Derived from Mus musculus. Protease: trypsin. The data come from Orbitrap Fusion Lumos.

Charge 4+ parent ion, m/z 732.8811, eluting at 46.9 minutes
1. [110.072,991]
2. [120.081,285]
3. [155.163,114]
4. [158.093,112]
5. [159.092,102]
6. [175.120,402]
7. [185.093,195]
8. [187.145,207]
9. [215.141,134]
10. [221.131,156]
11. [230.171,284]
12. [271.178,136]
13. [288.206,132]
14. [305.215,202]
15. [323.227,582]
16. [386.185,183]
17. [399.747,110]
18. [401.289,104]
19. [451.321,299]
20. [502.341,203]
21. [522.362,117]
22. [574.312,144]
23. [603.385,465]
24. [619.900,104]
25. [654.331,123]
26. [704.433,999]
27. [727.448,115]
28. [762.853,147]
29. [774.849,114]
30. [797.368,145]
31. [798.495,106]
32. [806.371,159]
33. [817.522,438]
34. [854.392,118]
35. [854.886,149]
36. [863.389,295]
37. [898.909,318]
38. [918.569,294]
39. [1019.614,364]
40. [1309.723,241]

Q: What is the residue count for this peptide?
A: Peptide length = 23 residues.

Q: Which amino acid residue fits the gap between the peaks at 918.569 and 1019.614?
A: The difference is 101.045, which corresponds to threonine (T), residue mass 101.048.

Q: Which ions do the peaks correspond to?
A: y1 175.12, y2 288.21, y3 401.29, y4 502.34, y5 603.39, y6 704.43, y7 817.52, y8 918.57, y9 1019.61, b7²⁺ 574.31, b8²⁺ 654.33, b10²⁺ 762.85, b11²⁺ 806.37, b12²⁺ 863.39, b13²⁺ 898.91, y1-NH3 158.09, y2-NH3 271.18, b11-H2O²⁺ 797.37, b12-H2O²⁺ 854.39, b12-NH3²⁺ 854.89, TL-CO internal 187.15, TL internal 215.14, imm(H) 110.07, imm(F) 120.08, intact tag 305.22

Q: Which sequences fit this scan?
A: (+304.21)-TFHETLNC(+57.02)C(+57.02)GSNALTTLTTTILR, 99%